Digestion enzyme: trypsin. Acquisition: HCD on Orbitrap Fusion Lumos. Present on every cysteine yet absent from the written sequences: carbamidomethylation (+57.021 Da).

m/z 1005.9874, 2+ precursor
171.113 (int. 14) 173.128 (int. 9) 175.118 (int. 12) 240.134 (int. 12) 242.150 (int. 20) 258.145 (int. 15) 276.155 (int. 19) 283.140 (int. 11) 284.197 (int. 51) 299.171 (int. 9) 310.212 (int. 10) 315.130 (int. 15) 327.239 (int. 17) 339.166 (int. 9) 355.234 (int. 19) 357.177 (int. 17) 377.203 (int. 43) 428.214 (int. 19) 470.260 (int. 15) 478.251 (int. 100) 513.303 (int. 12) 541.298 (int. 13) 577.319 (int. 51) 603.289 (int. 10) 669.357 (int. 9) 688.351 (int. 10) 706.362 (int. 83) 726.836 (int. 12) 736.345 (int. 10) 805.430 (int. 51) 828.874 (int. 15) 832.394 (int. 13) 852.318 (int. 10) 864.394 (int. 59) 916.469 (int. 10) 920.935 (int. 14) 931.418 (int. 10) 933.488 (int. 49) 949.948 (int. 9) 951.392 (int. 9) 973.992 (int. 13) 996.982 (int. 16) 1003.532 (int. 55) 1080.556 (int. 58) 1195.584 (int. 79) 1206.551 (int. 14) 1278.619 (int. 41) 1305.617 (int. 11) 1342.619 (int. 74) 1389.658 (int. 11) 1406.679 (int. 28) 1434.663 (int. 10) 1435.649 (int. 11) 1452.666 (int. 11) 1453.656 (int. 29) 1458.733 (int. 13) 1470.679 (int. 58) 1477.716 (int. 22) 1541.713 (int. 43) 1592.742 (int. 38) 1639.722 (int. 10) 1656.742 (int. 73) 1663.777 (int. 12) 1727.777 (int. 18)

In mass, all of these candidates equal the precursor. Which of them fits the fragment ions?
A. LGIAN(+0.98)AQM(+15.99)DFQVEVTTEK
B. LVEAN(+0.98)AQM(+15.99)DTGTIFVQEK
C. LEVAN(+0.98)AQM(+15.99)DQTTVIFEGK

Answer A: LGIAN(+0.98)AQM(+15.99)DFQVEVTTEK. Matched b and y ions stand at 27 for A, 1 for B and 0 for C.

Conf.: 0.99
Labelled peaks: 478.251 is y4 | 706.362 is y6 | 1195.584 is y10 | 1342.619 is y11 | 1656.742 is y14 | 864.394 is y15++ | 1080.556 is y9 | 1470.679 is y12 | 284.197 is b3 | 577.319 is y5 | 805.430 is y7 | 933.488 is y8 | 377.203 is y3 | 1541.713 is y13 | 1278.619 is y11-CH4SO | 1592.742 is y14-CH4SO | 1453.656 is y12-NH3 | 1406.679 is y12-CH4SO | 1477.716 is y13-CH4SO | 242.150 is internal GIA | 276.155 is y2 | 355.234 is b4 | 1727.777 is y15 | 327.239 is a4 | 357.177 is internal QVE | 996.982 is parent-H2O++ | 315.130 is internal N(+0.98)AQ | 828.874 is y14++ | 470.260 is b5 | 258.145 is y2-H2O | 171.113 is b2 | 920.935 is y16++ | 1206.551 is b11 | 973.992 is parent-CH4SO++ | 832.394 is y15-CH4SO++ | 541.298 is b6 | 726.836 is y12-H2O++ | 1663.777 is y15-CH4SO | 513.303 is a6 | 1452.666 is y12-H2O | 1305.617 is b12 | 916.469 is y8-NH3 | 1434.663 is b13 | 931.418 is b9 | 1639.722 is y14-NH3 | 688.351 is y6-H2O | 339.166 is internal QVE-H2O | 669.357 is b7